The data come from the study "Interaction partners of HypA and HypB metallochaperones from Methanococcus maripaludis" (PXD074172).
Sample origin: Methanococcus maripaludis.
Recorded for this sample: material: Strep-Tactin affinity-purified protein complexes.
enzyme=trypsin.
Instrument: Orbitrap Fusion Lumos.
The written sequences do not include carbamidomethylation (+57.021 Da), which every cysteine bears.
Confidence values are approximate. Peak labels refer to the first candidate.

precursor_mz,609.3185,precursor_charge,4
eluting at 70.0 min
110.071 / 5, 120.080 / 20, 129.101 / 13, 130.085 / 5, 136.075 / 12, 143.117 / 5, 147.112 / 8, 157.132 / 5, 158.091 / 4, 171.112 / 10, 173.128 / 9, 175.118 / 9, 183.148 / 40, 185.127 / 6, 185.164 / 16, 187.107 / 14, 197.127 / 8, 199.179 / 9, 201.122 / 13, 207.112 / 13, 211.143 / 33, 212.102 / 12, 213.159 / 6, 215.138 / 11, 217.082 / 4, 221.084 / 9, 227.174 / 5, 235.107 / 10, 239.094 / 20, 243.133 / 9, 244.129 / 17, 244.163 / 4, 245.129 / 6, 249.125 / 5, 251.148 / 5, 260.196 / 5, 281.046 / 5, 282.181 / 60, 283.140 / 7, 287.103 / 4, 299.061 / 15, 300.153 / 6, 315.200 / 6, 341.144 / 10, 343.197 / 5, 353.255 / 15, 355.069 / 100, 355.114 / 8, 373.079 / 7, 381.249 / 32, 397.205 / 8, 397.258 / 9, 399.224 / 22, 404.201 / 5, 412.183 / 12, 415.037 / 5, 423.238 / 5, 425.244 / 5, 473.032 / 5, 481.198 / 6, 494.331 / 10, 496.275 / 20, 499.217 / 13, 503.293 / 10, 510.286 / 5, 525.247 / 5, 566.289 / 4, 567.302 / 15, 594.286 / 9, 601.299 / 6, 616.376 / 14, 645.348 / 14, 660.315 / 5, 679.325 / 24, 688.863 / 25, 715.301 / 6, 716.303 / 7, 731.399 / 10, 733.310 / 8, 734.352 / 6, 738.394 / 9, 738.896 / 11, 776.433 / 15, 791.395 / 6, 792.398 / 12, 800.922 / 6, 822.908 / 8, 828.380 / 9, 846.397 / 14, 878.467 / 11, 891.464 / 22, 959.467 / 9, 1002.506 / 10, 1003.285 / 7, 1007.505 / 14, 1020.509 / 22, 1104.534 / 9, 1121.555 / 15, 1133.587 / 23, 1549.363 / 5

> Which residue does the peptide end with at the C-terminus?
Lysine (K).

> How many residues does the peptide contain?
22 residues in total.

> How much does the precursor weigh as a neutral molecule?
2433.245 Da, found by subtracting 1.00728 from the m/z and multiplying the difference by 4.

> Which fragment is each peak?
147.112 [y1 +K]; 260.196 [y2 +L]; 397.258 [y3 +H]; 776.433 [y6 +EHI]; 891.464 [y7 +D]; 1020.509 [y8 +E]; 1133.587 [y9 +L]; 567.302 [y9++]; 645.348 [y11++ +GV]; 688.863 [y12++ +S]; 738.394 [y13++ +V]; 235.107 [b2 +FS]; 733.310 [b7]; 846.397 [b8 +I]; 959.467 [b9 +L]; 129.101 [y1-H2O]; 130.085 [y1-NH3]; 1002.506 [y8-H2O]; 715.301 [b7-H2O]; 828.380 [b8-H2O]; 207.112 [a2]; 244.129 [internal-VSG]; 283.140 [internal-PAN]; 343.197 [internal-VSGV]; 399.224 [internal-GVLE]; 412.183 [internal-PANE]; 110.071 [H immonium]; 120.080 [F immonium]; 738.896 [y13++ isotope]

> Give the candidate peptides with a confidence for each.
  FSPANESILVSGVLEDEHIHLK - 99%